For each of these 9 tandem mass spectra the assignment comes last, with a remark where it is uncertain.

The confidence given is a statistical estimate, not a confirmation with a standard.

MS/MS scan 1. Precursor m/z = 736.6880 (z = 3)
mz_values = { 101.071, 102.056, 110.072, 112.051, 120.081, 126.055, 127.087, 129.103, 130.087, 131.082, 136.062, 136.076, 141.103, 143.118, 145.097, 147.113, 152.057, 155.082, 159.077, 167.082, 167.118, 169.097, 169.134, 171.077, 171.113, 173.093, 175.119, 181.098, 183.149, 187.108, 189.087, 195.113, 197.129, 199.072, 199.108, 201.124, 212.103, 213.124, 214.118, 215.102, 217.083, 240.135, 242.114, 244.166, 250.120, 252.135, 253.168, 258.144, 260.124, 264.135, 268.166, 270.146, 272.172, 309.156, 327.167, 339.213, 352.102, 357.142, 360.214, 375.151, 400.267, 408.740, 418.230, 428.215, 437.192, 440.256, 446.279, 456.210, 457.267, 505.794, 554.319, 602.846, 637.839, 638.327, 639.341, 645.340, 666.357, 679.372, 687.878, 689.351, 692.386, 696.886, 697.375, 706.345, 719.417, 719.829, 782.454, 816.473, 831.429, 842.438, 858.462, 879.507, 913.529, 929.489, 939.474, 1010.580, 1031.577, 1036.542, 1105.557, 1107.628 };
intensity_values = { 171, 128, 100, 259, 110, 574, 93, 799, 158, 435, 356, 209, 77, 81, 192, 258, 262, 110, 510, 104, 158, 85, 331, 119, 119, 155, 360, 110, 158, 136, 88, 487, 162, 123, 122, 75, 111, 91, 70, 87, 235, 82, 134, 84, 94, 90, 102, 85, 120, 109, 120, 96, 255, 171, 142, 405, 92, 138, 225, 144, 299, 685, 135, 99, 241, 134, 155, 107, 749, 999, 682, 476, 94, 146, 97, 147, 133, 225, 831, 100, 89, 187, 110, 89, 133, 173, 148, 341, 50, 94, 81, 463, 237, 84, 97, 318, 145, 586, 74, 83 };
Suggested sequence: SATDVS[Phospho]TAPTQTSPPGLDKPR at M+2
ID confidence: 30%
Other candidates: SATDVST[Phospho]APTQTSPPGLDKPR at M+2 (25%); SATDVSTAPTQTS[Phospho]PPGLDKPR at M+2 (20%); SATDVSTAPTQT[Phospho]SPPGLDKPR at M+2 (5%); none of these (20%)
What each peak is for the leading candidate: 101.071 immonium Q | 131.082 a2 | 159.077 b2 | 175.119 y1 | 242.114 b3-H2O | 260.124 b3 | 272.172 y2 | 357.142 b4-H2O | 375.151 b4 | 400.267 y3 | 440.256 y8^2+ | 456.210 b5-H2O | 697.375 y13^2+ | 782.454 y7 | 879.507 y8

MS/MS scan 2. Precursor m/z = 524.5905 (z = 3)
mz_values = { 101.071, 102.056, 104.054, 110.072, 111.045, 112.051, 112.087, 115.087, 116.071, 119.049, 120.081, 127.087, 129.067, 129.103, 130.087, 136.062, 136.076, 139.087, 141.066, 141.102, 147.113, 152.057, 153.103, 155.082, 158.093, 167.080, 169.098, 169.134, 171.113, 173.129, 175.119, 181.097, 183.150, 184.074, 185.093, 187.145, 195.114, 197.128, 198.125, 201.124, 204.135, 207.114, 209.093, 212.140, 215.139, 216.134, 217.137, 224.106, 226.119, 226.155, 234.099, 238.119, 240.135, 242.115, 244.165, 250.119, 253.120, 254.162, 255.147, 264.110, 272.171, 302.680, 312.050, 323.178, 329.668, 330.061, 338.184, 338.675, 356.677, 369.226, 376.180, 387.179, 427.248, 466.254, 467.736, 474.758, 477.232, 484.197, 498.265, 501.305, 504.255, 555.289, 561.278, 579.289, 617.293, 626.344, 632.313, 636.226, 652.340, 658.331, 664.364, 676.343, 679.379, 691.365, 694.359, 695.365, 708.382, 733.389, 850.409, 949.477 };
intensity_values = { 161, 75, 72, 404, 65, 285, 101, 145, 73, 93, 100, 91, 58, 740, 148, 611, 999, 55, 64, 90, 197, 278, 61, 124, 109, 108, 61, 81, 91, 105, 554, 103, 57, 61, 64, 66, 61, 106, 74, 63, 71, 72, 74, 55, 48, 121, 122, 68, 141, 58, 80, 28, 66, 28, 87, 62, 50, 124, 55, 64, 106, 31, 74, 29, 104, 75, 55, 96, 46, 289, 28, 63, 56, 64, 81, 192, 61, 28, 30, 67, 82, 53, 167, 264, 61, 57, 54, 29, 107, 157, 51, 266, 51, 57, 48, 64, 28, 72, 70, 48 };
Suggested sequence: IGPQKVES[Phospho]PGEPPR at M+1
ID confidence: 85%
Other candidates: none of these (15%)
What each peak is: 101.071 immonium Q | 102.056 immonium E | 112.087 immonium R-NH3 | 153.103 b2-H2O | 158.093 y1-NH3 | 171.113 b2 | 175.119 y1 | 254.162 y2-H2O | 255.147 y2-NH3 | 272.171 y2 | 369.226 y3 | 498.265 y4 | 555.289 y5 | 652.340 y6 | 850.409 y8-H3PO4 | 949.477 y9-H3PO4

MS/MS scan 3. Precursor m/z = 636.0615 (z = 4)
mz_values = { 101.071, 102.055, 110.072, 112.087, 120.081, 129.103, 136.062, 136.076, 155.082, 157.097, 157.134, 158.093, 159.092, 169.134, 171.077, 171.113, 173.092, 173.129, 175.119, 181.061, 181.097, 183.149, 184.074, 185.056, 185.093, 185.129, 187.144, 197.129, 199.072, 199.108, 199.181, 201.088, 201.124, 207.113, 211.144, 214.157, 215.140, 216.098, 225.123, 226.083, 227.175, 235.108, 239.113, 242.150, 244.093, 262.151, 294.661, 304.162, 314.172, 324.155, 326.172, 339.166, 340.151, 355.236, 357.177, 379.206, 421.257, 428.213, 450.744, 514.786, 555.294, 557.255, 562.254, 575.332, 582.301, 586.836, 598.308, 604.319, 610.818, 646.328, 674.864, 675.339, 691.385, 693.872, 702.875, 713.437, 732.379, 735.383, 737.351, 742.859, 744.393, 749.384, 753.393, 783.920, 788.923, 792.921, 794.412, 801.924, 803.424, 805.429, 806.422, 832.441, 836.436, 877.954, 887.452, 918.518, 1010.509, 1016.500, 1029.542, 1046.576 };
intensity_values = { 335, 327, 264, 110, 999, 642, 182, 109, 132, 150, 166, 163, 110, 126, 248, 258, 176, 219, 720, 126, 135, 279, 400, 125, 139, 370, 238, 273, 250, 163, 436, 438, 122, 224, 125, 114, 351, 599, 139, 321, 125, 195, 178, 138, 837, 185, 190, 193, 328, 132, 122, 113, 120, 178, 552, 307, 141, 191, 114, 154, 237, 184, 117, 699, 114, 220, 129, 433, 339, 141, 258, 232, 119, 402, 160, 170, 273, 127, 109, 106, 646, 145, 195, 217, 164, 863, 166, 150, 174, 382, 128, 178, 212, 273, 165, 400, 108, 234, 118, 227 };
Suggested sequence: NELAELTSPTLTRPGSMS[Phospho]PVGFR at M+1
ID confidence: 75%
Other candidates: NELAELTSPTLTRPGS[Phospho]MSPVGFR at M+1 (15%); NELAELTS[Phospho]PTLTRPGSMSPVGFR at M+1 (5%)
What each peak is for the leading candidate: 102.055 immonium E | 112.087 immonium R-NH3 | 120.081 immonium F | 158.093 y1-NH3 | 175.119 y1 | 216.098 a2 | 226.083 b2-H2O | 244.093 b2 | 314.172 internal-ELA | 339.166 b3-H2O | 340.151 b3-NH3 | 357.177 b3 | 379.206 y3 | 428.213 b4 | 557.255 b5 | 575.332 y5 | 693.872 y13-H3PO4^2+ | 742.859 y13^2+ | 744.393 y14-H3PO4^2+ | 753.393 b14-H2O^2+ | 792.921 y15-H3PO4^2+ | 836.436 y16-H3PO4^2+ | 1016.500 y10-H3PO4

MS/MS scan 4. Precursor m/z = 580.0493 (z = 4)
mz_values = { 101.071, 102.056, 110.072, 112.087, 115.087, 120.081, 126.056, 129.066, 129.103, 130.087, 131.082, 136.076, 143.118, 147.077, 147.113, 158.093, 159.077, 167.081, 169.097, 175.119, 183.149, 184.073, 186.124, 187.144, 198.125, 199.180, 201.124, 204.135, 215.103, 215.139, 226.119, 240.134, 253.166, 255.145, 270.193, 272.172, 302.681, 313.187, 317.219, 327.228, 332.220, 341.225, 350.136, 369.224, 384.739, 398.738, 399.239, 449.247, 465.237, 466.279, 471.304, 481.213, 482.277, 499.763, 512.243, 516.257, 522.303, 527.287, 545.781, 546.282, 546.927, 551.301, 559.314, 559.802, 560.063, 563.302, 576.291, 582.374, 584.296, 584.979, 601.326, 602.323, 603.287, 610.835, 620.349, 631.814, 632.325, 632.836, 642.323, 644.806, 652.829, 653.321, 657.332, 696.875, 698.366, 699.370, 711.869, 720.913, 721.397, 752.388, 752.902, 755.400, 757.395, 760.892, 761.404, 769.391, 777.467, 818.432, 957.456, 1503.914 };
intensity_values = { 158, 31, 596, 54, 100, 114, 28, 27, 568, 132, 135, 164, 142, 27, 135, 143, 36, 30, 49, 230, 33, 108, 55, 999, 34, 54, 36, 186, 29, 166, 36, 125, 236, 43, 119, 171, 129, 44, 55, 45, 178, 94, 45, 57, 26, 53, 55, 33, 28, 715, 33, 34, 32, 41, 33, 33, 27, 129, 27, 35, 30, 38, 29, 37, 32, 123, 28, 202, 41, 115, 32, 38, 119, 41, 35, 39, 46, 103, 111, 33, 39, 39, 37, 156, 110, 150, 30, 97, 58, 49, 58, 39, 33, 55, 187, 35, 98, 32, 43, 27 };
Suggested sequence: IRPSKVDSDLDSIRST[Phospho]PPPR at M+1
ID confidence: 55%
Other candidates: IRPSKVDSDLDSIRS[Phospho]TPPPR at M+1 (25%); IRPSKVDSDLDS[Phospho]IRSTPPPR at M+1 (20%)
What each peak is for the leading candidate: 112.087 immonium R-NH3 | 158.093 y1-NH3 | 175.119 y1 | 253.166 b2-NH3 | 255.145 y2-NH3 | 270.193 b2 | 272.172 y2 | 313.187 internal-PSK | 332.220 b6-H2O^2+ | 341.225 b6^2+ | 369.224 y3 | 398.738 b7^2+ | 399.239 b7^2+ iso1 | 449.247 y4-NH3 | 466.279 y4 | 499.763 b9^2+ | 527.287 internal-PSKVD | 545.781 y9^2+ | 546.282 y9^2+ iso1 | 582.374 b5 | 603.287 y10^2+ | 610.835 y11-H3PO4^2+ | 657.332 b12^2+ | 711.869 y13-H3PO4^2+ | 769.391 y14-H3PO4^2+

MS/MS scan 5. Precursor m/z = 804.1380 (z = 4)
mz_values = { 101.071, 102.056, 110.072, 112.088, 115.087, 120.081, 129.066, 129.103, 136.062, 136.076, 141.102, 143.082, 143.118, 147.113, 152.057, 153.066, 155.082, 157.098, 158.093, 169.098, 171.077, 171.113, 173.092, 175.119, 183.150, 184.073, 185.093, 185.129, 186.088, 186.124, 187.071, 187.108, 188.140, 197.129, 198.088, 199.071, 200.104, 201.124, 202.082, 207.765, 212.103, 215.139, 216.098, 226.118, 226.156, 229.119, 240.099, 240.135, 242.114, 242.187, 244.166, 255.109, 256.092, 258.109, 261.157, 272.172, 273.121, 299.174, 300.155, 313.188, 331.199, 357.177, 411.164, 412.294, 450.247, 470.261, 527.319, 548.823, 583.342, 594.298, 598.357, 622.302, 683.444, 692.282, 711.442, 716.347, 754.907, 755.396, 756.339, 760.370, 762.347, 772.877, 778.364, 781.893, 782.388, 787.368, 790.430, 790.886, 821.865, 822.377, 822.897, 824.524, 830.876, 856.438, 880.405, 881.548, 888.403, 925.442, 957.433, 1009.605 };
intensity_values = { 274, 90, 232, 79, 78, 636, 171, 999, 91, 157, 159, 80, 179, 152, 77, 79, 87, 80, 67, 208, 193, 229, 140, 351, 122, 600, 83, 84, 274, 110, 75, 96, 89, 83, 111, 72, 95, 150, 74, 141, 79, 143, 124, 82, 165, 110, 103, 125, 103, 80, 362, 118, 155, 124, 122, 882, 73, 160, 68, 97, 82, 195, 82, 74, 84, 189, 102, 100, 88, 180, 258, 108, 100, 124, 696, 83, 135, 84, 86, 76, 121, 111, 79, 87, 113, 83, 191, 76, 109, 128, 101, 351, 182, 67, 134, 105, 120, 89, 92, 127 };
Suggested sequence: KLGLDAILGQSSTAVSNTDGKTS[Phospho]PVGSHS[Phospho]PK at M+1
ID confidence: 90%
Other candidates: KLGLDAILGQSSTAVSNTDGKT[Phospho]SPVGSHS[Phospho]PK at M+1 (5%)
What each peak is for the leading candidate: 101.071 immonium Q | 110.072 immonium H | 129.103 y1-H2O | 141.102 b3-H2O^2+ | 147.113 y1 | 157.098 y3-H3PO4^2+ | 226.156 y2-H2O | 242.187 b2 | 244.166 y2 | 255.109 internal-GQS-H2O | 273.121 internal-GQS | 299.174 internal-LGQ | 300.155 internal-LDA | 313.188 y3-H3PO4 | 357.177 internal-GLDA | 411.164 y3 | 412.294 b4 | 450.247 y4-H3PO4 | 527.319 b5 | 548.823 b11^2+ | 594.298 y6-H3PO4 | 598.357 b6 | 622.302 y12-H3PO4^2+ | 683.444 a7 | 692.282 y6 | 711.442 b7 | 790.430 y8-H3PO4 | 824.524 b8 | 830.876 y16-H3PO4^2+ | 880.405 y17-H3PO4^2+ | 881.548 b9 | 888.403 y8 | 1009.605 b10

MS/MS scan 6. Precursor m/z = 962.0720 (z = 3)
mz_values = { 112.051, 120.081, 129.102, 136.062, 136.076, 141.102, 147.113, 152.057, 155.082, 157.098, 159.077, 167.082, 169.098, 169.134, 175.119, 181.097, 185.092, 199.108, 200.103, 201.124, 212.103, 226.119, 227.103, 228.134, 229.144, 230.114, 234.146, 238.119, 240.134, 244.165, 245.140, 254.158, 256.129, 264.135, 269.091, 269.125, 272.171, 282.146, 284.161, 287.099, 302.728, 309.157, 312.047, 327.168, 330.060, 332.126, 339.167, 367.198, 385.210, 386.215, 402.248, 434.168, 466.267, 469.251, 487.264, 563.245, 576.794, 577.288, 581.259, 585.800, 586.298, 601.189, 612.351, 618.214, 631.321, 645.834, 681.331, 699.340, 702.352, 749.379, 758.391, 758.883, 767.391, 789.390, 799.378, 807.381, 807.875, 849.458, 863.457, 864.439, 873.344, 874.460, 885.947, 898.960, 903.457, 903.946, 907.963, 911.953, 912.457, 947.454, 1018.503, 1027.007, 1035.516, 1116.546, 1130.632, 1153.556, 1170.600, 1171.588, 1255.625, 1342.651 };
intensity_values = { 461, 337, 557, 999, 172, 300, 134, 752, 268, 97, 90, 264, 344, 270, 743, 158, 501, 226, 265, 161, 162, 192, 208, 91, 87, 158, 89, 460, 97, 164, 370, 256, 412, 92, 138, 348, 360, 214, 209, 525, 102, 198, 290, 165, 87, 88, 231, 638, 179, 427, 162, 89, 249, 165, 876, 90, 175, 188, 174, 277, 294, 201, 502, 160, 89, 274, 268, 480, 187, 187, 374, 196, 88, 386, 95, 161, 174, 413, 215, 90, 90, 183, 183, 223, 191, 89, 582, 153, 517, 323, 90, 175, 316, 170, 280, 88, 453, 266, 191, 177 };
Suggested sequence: DGNFS[Phospho]DPGTPTTPGAPGTPRT[Phospho]PDTPNR at M+1
ID confidence: 45%
Other candidates: DGNFS[Phospho]DPGTPTTPGAPGT[Phospho]PRTPDTPNR at M+1 (35%); none of these (20%)
What each peak is for the leading candidate: 120.081 immonium F | 175.119 y1 | 226.119 internal-PGA | 238.119 internal-PGT-H2O | 256.129 internal-PGT | 269.091 b3-H2O | 287.099 b3 | 327.168 internal-TPGA | 386.215 y3 | 434.168 b4 | 469.251 y4-H2O | 487.264 y4 | 618.214 b6-H3PO4 | 645.834 y12-H3PO4^2+ | 681.331 y6-H2O | 699.340 y6 | 758.391 y15-H3PO4^2+ | 807.381 y15^2+ | 873.344 b9-H3PO4 | 907.963 y18-H3PO4^2+

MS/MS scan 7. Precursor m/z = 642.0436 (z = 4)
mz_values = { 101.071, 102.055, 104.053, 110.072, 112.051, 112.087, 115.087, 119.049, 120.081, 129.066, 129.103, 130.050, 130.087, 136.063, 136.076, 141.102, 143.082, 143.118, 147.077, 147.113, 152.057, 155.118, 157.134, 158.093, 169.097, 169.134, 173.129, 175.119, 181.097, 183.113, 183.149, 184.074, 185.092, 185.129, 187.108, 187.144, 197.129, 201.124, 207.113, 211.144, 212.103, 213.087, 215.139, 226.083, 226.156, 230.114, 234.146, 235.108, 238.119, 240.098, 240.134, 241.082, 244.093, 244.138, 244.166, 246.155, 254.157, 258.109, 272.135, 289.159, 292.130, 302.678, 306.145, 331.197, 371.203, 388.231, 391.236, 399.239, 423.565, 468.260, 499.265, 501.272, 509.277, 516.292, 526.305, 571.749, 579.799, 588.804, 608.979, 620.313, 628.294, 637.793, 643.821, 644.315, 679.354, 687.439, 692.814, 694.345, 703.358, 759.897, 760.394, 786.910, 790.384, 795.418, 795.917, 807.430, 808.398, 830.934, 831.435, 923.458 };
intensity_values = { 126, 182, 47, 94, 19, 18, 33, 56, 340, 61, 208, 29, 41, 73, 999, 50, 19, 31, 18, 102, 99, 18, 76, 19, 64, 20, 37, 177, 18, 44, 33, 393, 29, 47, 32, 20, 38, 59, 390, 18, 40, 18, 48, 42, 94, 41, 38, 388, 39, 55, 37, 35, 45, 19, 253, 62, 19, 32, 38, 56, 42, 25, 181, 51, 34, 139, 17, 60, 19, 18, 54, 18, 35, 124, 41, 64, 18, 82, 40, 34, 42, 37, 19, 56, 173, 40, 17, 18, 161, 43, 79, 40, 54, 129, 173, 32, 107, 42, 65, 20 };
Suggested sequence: APS[Phospho]LGELHQELENEQEYQVNR at M+2
ID confidence: 98%
What each peak is: 101.071 immonium Q | 102.055 immonium E | 110.072 immonium H | 112.087 immonium R-NH3 | 136.076 immonium Y | 141.102 a2 | 158.093 y1-NH3 | 169.097 b2 | 175.119 y1 | 238.119 b3-H3PO4 | 272.135 y2-NH3 | 289.159 y2 | 371.203 y3-NH3 | 388.231 y3 | 499.265 y4-NH3 | 516.292 y4 | 571.749 b10^2+ | 628.294 b11^2+ | 643.821 b12-H3PO4^2+ | 679.354 y5 | 692.814 b12^2+ | 790.384 y6-H2O | 808.398 y6

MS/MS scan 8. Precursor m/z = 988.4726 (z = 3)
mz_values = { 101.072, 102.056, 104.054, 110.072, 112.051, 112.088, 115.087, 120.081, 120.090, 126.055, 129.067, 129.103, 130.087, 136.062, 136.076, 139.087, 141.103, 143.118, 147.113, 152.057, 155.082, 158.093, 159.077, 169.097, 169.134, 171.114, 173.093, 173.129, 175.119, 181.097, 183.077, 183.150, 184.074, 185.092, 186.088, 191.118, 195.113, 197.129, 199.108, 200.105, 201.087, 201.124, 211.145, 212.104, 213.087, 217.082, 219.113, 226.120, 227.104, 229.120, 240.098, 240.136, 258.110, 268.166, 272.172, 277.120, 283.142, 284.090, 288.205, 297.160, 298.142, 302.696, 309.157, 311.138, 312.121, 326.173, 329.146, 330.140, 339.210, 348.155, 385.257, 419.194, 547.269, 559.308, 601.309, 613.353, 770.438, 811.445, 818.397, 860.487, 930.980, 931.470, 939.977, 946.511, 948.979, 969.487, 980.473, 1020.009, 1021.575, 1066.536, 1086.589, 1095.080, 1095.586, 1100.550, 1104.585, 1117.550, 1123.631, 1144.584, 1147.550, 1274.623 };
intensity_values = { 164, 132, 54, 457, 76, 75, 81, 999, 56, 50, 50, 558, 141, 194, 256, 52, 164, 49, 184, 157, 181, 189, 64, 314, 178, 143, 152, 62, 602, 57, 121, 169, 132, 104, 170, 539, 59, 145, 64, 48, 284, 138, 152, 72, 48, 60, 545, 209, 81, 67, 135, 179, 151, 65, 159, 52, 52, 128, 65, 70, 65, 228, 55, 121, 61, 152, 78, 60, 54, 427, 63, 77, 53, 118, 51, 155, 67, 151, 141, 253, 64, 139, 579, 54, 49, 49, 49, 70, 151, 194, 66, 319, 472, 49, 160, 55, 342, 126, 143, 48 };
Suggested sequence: AFEAEQPAEGDIRPFT[Phospho]PQATIPMPLR at M+1
ID confidence: 60%
Other candidates: AFEAEQ[Deamidated]PAEGDIRPFT[Phospho]PQATIPMPLR (30%)
What each peak is for the leading candidate: 101.072 immonium Q | 102.056 immonium E | 104.054 immonium M | 112.088 immonium R-NH3 | 120.081 immonium F | 158.093 y1-NH3 | 175.119 y1 | 191.118 a2 | 219.113 b2 | 240.098 internal-AEG-H2O | 258.110 internal-AEG | 288.205 y2 | 298.142 internal-PAE | 311.138 internal-AEQ-H2O | 329.146 internal-AEQ | 348.155 b3 | 385.257 y3 | 419.194 b4 | 613.353 y5 | 860.487 y15-H3PO4^2+ | 946.511 y17-H3PO4^2+ | 1095.080 y20-H3PO4^2+ | 1095.586 y20-H3PO4^2+ iso1 | 1123.631 y10

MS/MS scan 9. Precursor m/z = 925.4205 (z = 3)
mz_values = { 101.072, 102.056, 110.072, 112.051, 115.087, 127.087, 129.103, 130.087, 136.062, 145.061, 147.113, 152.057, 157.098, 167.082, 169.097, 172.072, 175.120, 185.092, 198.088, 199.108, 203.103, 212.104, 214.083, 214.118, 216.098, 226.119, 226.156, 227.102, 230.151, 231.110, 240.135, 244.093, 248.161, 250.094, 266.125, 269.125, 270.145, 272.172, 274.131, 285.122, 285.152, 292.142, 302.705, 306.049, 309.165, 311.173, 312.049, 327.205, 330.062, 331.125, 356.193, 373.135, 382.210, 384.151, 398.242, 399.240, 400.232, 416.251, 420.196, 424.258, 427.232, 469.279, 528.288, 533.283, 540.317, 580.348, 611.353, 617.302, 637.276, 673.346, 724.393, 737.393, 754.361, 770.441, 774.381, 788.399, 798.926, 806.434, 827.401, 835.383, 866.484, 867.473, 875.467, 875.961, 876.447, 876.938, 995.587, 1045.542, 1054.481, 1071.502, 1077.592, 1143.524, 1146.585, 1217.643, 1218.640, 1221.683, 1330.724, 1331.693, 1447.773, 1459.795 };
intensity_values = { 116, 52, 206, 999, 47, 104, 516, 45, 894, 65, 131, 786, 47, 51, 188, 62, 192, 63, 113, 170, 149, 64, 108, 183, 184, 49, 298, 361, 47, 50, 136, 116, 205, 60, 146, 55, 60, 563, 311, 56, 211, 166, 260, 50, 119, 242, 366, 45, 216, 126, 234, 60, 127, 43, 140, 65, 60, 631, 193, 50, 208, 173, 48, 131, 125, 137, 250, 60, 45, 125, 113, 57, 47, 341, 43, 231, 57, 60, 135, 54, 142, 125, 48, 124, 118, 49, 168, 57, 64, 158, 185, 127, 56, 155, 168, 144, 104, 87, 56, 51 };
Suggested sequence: GSSQDAQS[Phospho]IQDEPEPEPKPASVPATK at M+1
ID confidence: 30%
Other candidates: GSS[Phospho]QDAQSIQDEPEPEPKPASVPATK at M+1 (30%); GSS[Phospho]QDAQ[Deamidated]SIQDEPEPEPKPASVPATK (5%); GSS[Phospho]QDAQSIQ[Deamidated]DEPEPEPKPASVPATK (5%); none of these (30%)
What each peak is for the leading candidate: 101.072 immonium Q | 102.056 immonium E | 129.103 y1-H2O | 130.087 y1-NH3 | 145.061 b2 | 147.113 y1 | 214.083 b3-H2O | 230.151 y2-H2O | 248.161 y2 | 398.242 y4-H2O | 416.251 y4 | 724.393 y14^2+ | 770.441 y8 | 995.587 y10 | 1221.683 y12 | 1447.773 y14

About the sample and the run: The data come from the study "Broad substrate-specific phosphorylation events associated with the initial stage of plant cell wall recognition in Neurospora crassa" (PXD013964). This one is from Neurospora crassa. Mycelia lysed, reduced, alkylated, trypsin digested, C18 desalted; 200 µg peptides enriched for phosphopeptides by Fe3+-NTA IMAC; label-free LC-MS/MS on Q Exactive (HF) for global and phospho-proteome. Digestion: trypsin.